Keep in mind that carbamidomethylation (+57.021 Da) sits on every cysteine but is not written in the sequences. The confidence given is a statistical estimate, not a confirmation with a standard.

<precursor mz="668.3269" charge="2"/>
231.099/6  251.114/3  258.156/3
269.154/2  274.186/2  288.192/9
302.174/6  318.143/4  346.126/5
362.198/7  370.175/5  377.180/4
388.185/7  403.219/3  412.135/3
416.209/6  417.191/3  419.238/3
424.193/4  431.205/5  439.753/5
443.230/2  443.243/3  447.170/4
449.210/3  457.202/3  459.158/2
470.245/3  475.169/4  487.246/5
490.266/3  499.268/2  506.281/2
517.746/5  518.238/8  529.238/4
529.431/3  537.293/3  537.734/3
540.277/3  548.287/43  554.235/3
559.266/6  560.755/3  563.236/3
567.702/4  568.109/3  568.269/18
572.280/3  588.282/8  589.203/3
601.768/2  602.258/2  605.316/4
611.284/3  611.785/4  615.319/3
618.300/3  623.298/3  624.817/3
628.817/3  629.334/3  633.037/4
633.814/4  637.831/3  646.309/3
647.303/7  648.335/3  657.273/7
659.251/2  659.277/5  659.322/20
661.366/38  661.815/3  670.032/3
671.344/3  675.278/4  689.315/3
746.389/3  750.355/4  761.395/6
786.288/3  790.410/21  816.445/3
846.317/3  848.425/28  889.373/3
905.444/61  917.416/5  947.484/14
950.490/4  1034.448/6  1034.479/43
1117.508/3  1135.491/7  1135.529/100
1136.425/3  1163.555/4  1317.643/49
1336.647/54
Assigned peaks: 419.238 = y3+ +MLR, 548.287 = y4+ +E, 661.366 = y5+ +I, 790.410 = y6+ +E, 905.444 = y7+ +D, 1034.479 = y8+ +E, 517.746 = y8++, 1135.529 = y9+ +T, 568.269 = y9++, 302.174 = b3+ +TVT, 431.205 = b4+ +E, 675.278 = b6+ +DE, 917.416 = b8+ +IE, 1117.508 = y9-H2O+, 559.266 = y9-H2O++, 657.273 = b6-H2O+, 403.219 = a4+, 659.322 = prec-H2O++, 231.099 = internal TE, 346.126 = internal TED, 475.169 = internal TEDE
Best candidate: TVTEDEIEMLR
Confidence: 0.99
Modified residues: none
Formula: C55H94N14O22S
Monoisotopic mass: 1334.6388 Da
Mass error: +0.3 ppm
Explained intensity: 49%
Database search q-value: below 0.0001
Protein: GPH-family phosphatase (CCNA_01715, A0A0H3C789)
Position in protein: 48-58
Species: Caulobacter vibrioides
Measured neutral mass: 1334.639 Da
Order not fixed by the main ion series: T1-V2, M9-R11

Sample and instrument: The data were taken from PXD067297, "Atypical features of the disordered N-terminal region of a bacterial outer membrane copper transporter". The sample was taken from Caulobacter vibrioides NA1000. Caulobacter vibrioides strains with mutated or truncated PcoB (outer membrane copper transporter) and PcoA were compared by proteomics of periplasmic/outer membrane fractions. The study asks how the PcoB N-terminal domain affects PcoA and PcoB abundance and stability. Recorded for this sample: strain: NA1000; medium: PYE. The peptides come from proteins digested with trypsin. Tandem mass spectra were obtained on timsTOF Pro.